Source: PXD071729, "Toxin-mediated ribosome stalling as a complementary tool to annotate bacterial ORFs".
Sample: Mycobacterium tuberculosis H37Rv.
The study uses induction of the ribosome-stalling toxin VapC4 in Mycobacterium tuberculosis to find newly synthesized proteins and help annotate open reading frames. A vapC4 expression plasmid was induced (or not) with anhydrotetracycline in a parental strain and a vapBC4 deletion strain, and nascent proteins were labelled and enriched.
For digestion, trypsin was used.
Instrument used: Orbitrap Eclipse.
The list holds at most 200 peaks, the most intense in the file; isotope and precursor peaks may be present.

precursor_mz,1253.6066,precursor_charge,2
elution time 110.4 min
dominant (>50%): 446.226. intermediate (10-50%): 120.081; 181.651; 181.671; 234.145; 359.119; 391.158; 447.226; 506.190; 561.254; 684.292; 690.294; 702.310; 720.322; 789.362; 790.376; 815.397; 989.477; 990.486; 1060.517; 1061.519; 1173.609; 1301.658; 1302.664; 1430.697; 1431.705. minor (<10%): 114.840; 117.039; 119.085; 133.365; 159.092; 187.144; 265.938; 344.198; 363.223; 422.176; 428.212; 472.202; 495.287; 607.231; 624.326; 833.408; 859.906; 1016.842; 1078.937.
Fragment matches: immonium F = 120.081, immonium W = 159.092, a2 = 187.144, y2 = 234.145, b3-H2O = 344.198, internal GGED = 359.119, y4-H2O = 428.212, y4 = 446.226, y4 isotope = 447.226, y5 = 561.254, y6 = 690.294, b7-H2O = 702.310, b7 = 720.322, y7 = 789.362, b8-H2O = 815.397, b8 = 833.408, y9 = 989.477, y9 isotope = 990.486, y10 = 1060.517, y10 isotope = 1061.519, y11 = 1173.609, y13 = 1301.658, y13 isotope = 1302.664, y14 = 1430.697, y14 isotope = 1431.705
Candidate: LTFGGEDIGWEGALATVVEDPDSK [secure]
Modifications: none
Precursor mass error: +3.0 ppm
Matched intensity: 71%
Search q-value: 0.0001
Protein match: Conserved protein (Rv3304, O53356)